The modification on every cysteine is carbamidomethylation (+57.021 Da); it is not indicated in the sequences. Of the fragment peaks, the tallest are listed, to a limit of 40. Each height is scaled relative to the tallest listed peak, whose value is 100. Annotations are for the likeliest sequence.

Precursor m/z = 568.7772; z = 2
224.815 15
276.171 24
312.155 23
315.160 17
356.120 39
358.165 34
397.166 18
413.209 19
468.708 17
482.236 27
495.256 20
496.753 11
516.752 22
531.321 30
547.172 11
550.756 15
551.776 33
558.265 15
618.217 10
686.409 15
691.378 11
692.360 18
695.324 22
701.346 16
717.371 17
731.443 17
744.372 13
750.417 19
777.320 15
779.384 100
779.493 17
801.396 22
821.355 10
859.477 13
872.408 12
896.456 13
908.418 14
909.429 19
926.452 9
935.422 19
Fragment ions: 276.171: y2, 692.360: y6, 779.384: y7, 908.418: y8, 358.165: b3
Likeliest peptide: DLESSSELTR
Conf.: strong
PTMs: none; Precursor error: +3.6 ppm; Share of listed intensity explained: 23%

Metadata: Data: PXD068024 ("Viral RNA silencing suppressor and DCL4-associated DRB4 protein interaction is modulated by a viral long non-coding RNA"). The sample was taken from Nicotiana benthamiana. Sample conditions: material: leaf; treatment: TurboID-EYFP-p14 (bait); extract: streptavidin enrichment of biotinylated proteins; dose: 200 µM biotin; time: 40 h post-infiltration plus 6 h biotin; method: timsTOF Pro 2, DDA. The protease here was trypsin.